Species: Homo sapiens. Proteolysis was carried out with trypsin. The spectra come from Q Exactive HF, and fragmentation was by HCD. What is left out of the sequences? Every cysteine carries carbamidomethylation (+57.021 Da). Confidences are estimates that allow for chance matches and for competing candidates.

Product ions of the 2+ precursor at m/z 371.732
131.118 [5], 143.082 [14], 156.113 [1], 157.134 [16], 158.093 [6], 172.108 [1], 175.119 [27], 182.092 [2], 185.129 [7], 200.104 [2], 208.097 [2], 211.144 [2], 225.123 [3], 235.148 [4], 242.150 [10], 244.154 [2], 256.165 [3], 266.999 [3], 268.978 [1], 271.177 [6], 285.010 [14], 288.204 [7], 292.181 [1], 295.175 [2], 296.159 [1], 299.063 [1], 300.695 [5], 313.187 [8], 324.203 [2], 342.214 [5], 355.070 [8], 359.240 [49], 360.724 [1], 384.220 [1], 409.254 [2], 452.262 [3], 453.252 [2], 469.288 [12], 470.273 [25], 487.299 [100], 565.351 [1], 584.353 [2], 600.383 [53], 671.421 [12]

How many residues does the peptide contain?
Residues: 7.

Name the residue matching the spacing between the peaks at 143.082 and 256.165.
Measured gap 113.083 versus residue mass 113.084: a match to leucine or isoleucine (L/I).

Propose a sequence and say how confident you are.
AAIQALR
ID confidence: 99%

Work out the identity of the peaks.
487.30 (y4) | 600.38 (y5) | 359.24 (y3) | 175.12 (y1) | 470.27 (y4-NH3) | 157.13 (int. AI-CO) | 143.08 (b2) | 671.42 (y6) | 469.29 (y4-H2O) | 242.15 (int. IQ) | 313.19 (int. AIQ) | 288.20 (y2) | 185.13 (int. AI) | 158.09 (y1-NH3) | 271.18 (y2-NH3) | 342.21 (y3-NH3) | 300.70 (y5^2) | 256.17 (b3) | 200.10 (int. QA) | 244.15 (y4^2) | 292.18 (y5-NH3^2) | 172.11 (int. QA-CO)

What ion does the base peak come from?
m/z 487.299 is identified as y4, representing the last 4 residues (QALR), charge 1+.

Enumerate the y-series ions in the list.
y1, y2, y3, y4, y5 and y6.

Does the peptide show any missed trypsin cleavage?
Count: 0.